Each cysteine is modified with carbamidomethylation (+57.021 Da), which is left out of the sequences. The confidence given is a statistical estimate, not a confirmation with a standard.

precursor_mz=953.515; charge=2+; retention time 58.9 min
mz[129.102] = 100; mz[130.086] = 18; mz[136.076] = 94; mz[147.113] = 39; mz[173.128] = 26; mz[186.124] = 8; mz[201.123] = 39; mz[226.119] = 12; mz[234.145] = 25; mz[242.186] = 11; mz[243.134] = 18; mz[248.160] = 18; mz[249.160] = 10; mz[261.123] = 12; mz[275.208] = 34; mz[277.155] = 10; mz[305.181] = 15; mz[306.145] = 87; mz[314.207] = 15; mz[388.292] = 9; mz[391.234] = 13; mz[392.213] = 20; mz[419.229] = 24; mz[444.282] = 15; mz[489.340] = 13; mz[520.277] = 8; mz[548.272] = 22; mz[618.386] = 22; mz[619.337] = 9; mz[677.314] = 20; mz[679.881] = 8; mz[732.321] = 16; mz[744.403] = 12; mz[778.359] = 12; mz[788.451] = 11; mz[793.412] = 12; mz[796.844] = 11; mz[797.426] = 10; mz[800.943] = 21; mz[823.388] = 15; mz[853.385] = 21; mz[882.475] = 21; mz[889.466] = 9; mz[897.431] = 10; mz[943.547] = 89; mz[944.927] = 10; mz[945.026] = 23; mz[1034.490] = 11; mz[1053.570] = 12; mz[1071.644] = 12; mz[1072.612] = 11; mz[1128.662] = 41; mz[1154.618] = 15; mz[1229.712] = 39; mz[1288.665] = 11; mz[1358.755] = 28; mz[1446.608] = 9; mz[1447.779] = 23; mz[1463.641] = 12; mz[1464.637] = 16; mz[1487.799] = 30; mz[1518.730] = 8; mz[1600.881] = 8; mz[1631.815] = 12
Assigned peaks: 147.113 -> y1; 275.208 -> y2; 388.292 -> y3; 489.340 -> y4; 618.386 -> y5; 943.547 -> y8; 1071.644 -> y9; 1128.662 -> y10; 1229.712 -> y11; 1358.755 -> y12; 679.881 -> y12^2; 1487.799 -> y13; 744.403 -> y13^2; 1600.881 -> y14; 800.943 -> y14^2; 882.475 -> y15^2; 306.145 -> b3; 419.229 -> b4; 548.272 -> b5; 677.314 -> b6; 778.359 -> b7; 1518.730 -> b14; 1631.815 -> b15; 129.102 -> y1-H2O; 130.086 -> y1-NH3; 391.234 -> a4; 520.277 -> a5; 186.124 -> int GK; 242.186 -> int LK; 243.134 -> int LQ[Deamidated]; 249.160 -> int YL-CO; 277.155 -> int YL; 136.076 -> Imm-Y
Sequence: AAYLQ[Deamidated]ETGKPLDETLKK (prob. 0.99)
Mods: deamidation on Q5
Chemical formula: C85H140N20O29
Calculated monoisotopic mass: 1905.0095 Da
Taxon: Homo sapiens
Measured neutral mass: 1905.015 Da
Order not fixed by the main ion series: P10-D12

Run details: The sample material stems from Homo sapiens. Sample details: material: saliva; clinical group: healthy; fraction: 1. Proteins were subjected to digestion with trypsin. The data were collected using HCD fragmentation.